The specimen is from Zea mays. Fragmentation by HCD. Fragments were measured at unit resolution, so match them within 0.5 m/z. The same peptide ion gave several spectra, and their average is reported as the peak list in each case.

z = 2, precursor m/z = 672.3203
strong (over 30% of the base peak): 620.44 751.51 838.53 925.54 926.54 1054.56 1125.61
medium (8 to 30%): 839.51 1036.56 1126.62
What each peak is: 925.54 y9; 1125.61 y11; 1054.56 y10; 838.53 y8; 620.44 y6; 751.51 y7; 1126.62 y11 M+1; 839.51 y8 M+1; 1036.56 y10-18
Proposed sequence: AFAESSMAMALSK (confidence 99%)
Calculated mass: 1342.6261 Da | Matched intensity: 92%